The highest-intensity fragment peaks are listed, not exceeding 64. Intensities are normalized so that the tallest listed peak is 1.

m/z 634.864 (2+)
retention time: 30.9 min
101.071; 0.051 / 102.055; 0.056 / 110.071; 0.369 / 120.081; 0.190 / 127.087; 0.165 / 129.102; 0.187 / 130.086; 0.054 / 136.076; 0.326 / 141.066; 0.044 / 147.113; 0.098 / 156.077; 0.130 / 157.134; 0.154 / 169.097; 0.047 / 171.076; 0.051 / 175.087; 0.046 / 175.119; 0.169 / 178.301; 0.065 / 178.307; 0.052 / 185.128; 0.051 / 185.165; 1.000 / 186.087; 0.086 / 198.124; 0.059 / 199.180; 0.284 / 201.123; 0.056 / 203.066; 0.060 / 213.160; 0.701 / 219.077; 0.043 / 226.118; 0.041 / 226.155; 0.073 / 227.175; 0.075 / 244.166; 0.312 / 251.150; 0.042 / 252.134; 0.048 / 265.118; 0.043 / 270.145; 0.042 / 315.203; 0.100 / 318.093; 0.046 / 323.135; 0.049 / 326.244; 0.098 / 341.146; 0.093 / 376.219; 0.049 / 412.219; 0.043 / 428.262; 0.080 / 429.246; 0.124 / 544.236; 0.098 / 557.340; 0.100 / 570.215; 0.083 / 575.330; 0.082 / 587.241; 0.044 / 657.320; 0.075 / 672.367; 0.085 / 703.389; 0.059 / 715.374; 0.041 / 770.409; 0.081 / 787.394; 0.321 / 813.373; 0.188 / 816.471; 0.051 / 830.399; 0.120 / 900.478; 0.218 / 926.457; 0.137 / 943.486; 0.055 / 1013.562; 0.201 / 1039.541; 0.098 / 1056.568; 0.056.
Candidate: LVLIDDK[Carbamyl]NAPK
Reliability: strong
Modifications: carbamylation on K7; Share of listed intensity explained: 43%; Species: Scylla paramamosain
Identified fragments: y(1)-H2O = 129.102, y(1)-NH3 = 130.086, y(1) = 147.113, a(2) = 185.165, b(2) = 213.160, y(2)-H2O = 226.155, y(2) = 244.166, y(3) = 315.203, b(3) = 326.244, y(4)-NH3 = 412.219, y(4) = 429.246, y(6) = 715.374, y(7)-NH3 = 813.373, y(7) = 830.399, y(8)-NH3 = 926.457, y(8) = 943.486, y(9)-NH3 = 1039.541, y(9) = 1056.568

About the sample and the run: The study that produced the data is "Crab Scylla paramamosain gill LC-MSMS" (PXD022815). The sample analysed here came from Scylla paramamosain. Enzyme: trypsin. Measured on Orbitrap Fusion Lumos (HCD).